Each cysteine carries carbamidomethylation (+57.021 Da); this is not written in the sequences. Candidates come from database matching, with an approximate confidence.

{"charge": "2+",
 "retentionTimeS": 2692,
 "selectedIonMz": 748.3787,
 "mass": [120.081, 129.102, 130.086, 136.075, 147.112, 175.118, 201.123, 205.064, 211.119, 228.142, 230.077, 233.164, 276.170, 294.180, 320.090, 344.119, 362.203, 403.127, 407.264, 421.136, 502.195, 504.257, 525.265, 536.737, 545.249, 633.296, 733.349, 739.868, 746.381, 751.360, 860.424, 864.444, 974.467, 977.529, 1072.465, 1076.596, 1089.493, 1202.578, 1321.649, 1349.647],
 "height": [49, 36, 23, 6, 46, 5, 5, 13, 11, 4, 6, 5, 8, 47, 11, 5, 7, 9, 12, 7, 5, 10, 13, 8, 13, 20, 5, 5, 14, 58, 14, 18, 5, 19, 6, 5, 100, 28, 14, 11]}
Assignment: ARFEELNNDLFK
Estimated confidence: 99%
Alternatives: none close
Theoretical neutral mass: 1494.7467 Da | Mass error: -2.6 ppm | Intensity explained: 73% | Backbone bonds with an ion: 9 of 11 | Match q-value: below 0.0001 | Protein: BiP (Q41074) | Location: 327-338 | Taxon: Phaeodactylum tricornutum | Neutral mass: 1494.743 Da | Residues whose order the peaks leave open: A1-R2, F3-E4
Fragment assignments: b9 1089.493, imm(F) 120.081, y2 294.180, y1 147.112, y1-H2O 129.102, b10 1202.578, y1-NH3 130.086, b5 633.296, b6 746.381, b7 860.424, a11 1321.649, b9²⁺ 545.249, y3 407.264, b11 1349.647, b2-NH3 211.119, b4 504.257, y2-H2O 276.170, b9-NH3²⁺ 536.737, ND internal 230.077, b9-NH3 1072.465, precursor-NH3²⁺ 739.868, y6-NH3 733.349, b8 974.467, NND internal 344.119, b2 228.142

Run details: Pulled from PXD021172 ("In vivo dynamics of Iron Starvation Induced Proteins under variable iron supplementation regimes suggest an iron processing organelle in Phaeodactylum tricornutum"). The sample is from Phaeodactylum tricornutum. Recorded for this sample: material: cells. Proteins were cut into peptides with trypsin. Mass spectrometer: Q Exactive Plus.